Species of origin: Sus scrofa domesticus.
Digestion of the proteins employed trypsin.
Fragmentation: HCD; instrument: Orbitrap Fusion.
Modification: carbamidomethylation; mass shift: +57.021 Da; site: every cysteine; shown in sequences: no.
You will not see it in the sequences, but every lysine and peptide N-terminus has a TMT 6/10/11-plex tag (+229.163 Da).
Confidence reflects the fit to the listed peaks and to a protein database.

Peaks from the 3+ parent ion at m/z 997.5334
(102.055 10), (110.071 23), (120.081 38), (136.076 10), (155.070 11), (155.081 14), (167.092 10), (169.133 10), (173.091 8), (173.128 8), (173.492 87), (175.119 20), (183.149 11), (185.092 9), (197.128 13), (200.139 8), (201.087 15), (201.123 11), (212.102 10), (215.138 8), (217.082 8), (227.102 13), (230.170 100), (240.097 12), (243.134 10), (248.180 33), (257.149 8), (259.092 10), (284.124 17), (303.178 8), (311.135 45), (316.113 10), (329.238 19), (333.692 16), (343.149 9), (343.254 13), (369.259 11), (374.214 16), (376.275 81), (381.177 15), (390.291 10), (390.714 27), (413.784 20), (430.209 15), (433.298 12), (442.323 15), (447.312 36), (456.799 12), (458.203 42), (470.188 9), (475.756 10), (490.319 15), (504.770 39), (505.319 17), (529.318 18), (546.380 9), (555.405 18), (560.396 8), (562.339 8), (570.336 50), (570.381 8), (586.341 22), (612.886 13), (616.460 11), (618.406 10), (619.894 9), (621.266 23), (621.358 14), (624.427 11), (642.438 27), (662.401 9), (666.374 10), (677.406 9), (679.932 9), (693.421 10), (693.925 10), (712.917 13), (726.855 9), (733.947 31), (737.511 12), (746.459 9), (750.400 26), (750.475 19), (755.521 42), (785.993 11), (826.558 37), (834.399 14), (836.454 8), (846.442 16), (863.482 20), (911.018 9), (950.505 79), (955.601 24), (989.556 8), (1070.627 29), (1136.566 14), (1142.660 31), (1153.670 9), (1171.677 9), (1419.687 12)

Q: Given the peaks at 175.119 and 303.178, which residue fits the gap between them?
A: Spacing 128.059 -> glutamine (Q), residue mass 128.059.

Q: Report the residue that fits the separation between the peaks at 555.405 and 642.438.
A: The separation is 87.033, consistent with serine (S) at residue mass 87.032.

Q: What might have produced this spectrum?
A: VLLSLAEDTLTVSPADGEPGPEPVAQR
Probability correct: 99%

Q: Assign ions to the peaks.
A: y1 = 175.119; y2 = 303.178; y3 = 374.214; y5 = 570.336; y9 = 950.505; y9 2+ = 475.756; y11 = 1136.566; y14 = 1419.687; b1 = 329.238; b2 = 442.323; b3 = 555.405; b4 = 642.438; b5 = 755.521; b6 = 826.558; b7 = 955.601; b8 = 1070.627; b9 = 1171.677; b4-H2O = 624.427; b5-H2O = 737.511; b9-H2O = 1153.670; internal-PAD = 284.124; internal-AED = 316.113; internal-EPGP = 381.177; internal-PADGE = 470.188; Imm-E = 102.055; tag ion = 230.170